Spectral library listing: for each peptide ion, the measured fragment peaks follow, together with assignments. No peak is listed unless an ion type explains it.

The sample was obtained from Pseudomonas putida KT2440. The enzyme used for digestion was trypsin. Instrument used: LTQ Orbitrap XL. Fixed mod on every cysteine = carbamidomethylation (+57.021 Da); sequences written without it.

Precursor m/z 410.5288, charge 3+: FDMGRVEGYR
102.055 3 immonium E
104.053 3 immonium M
120.080 100 immonium F
136.075 5 immonium Y
175.118 8 y1
235.106 5 a2
263.100 2 b2
395.203 1 y3
418.720 11 y7^2
484.241 58 y8^2
541.754 54 y9^2
819.413 1 y7-NH3
Certainty: secure

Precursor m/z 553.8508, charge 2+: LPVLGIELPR
86.097 100 immonium L/I
169.133 46 internal PV-CO
175.119 14 y1
183.149 26 a2
197.129 45 internal PV
211.144 49 b2
310.213 45 b3
497.309 37 y9^2
514.295 7 y4
627.376 3 y5
684.403 80 y6
797.488 78 y7
896.557 34 y8
993.602 3 y9
Certainty: secure

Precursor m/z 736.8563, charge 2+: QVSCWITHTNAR
200.139 67 a2
228.133 18 b2
461.245 13 y4
598.302 24 y5
623.294 18 y10^2
699.353 78 y6
727.848 68 precursor-H2O^2
728.346 100 precursor-NH3^2
812.438 39 y7
998.510 14 y8
1158.536 5 y9
1245.579 63 y10
Certainty: secure